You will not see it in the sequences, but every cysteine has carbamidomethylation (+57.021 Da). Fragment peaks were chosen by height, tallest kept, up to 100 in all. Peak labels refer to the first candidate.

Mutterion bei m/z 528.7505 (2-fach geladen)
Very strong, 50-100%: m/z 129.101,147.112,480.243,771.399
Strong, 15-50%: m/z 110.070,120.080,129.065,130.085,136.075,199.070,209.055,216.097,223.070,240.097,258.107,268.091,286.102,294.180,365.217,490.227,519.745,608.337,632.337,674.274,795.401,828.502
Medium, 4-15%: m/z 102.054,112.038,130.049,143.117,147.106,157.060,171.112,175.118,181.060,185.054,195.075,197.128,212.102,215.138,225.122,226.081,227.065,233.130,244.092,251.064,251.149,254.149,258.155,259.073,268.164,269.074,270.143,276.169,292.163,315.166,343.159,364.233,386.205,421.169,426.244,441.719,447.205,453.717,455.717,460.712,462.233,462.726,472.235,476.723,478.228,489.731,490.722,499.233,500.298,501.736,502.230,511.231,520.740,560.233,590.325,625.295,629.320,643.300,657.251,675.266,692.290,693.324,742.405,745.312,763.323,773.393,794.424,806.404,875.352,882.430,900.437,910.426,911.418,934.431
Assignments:
| m/z | ion |
|---|---|
| 771.399 | y6 |
| 147.112 | y1 |
| 129.101 | y1-H2O |
| 480.243 | y4 |
| 268.091 | b2-H2O |
| 130.085 | y1-NH3 |
| 608.337 | y5 |
| 136.075 | imm. Y |
| 365.217 | y3 |
| 120.080 | imm. F |
| 519.745 | p-H2O 2+ |
| 294.180 | y2 |
| 286.102 | b2 |
| 258.107 | a2 |
| 129.065 | a1 |
| 674.274 | b5-H2O |
| 441.719 | y7-H2O 2+ |
| 900.437 | y7 |
| 102.054 | imm. E |
| 462.233 | y4-H2O |
| 478.228 | int(YKDA) |
| 386.205 | y6 2+ |
| 745.312 | b6-H2O |
| 276.169 | y2-H2O |
| 157.060 | b1 |
| 315.166 | int(KDA) |
| 421.169 | a3 |
| 882.430 | y7-H2O |
| 692.290 | b5 |
| 292.163 | int(YK) |
| 269.074 | b2-NH3 |
| 763.323 | b6 |
| 560.233 | b4-NH3 |
| 590.325 | y5-H2O |
Plausible peptides:
* [Acetyl]-NEYKDAFK: fairly high
Elemental formula: C48H69N11O16
Calculated mass: 1055.4924 Da
Error: -5.6 ppm
Share of listed intensity explained: 56%
Bond coverage: 7 of 7
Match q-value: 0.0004
Observed mass: 1055.486 Da

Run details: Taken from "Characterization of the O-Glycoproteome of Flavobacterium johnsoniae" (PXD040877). Sample: Flavobacterium johnsoniae UW101. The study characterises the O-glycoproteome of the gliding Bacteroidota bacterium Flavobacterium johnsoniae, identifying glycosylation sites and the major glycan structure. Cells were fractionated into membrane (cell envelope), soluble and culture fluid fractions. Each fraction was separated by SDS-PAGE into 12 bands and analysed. The protease used was trypsin. Instrument: Orbitrap Fusion Lumos.